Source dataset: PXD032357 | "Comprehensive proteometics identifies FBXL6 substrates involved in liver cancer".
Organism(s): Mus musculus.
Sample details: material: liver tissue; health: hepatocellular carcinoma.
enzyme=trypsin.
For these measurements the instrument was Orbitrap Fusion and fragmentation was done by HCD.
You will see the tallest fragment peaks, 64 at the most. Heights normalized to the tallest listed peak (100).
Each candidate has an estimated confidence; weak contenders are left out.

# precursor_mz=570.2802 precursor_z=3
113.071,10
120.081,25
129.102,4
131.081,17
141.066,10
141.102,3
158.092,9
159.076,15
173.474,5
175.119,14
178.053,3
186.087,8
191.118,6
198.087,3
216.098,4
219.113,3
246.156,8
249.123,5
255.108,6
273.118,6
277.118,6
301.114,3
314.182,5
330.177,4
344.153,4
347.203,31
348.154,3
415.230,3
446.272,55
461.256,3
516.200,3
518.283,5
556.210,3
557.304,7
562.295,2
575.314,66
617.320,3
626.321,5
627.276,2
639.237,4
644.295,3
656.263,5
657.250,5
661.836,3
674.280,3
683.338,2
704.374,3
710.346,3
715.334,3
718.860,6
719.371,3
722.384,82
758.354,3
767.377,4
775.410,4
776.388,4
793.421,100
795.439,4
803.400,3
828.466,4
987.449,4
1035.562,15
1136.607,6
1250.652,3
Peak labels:
175.119 y(1)
246.156 y(2)
347.203 y(3)
446.272 y(4)
575.314 y(5)
722.384 y(6)
793.421 y(7)
1035.562 y(8)
518.283 y(8)^2
1136.607 y(9)
1250.652 y(10)
683.338 y(11)^2
718.860 y(12)^2
159.076 b(2)
273.118 b(3)
344.153 b(4)
674.280 b(7)
987.449 b(9)
158.092 y(1)-17
330.177 y(3)-17
557.304 y(5)-18
704.374 y(6)-18
775.410 y(7)-18
776.388 y(7)-17
617.320 y(10)-17^2
710.346 y(12)-17^2
141.066 b(2)-18
255.108 b(3)-18
656.263 b(7)-18
657.250 b(7)-17
131.081 a(2)
186.087 int. NA
191.118 int. AF-28
198.087 int. TN-18
216.098 int. TN
219.113 int. AF
249.123 int. FE-28
277.118 int. FE
301.114 int. NAD
314.182 int. K[GG]A
348.154 int. AFE
415.230 int. TK[GG]A
562.295 int. TK[GG]AF
120.081 immonium F
Candidates, best first:
1. GTNADNTK[GG]AFEVTAR, 99%
Modified residues: a diglycine remnant of ubiquitin on K8
Error: +0.7 ppm
Share of listed intensity explained: 89%
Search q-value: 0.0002
Protein's organism: Mus musculus
Order not shown by the fragments: G1-T2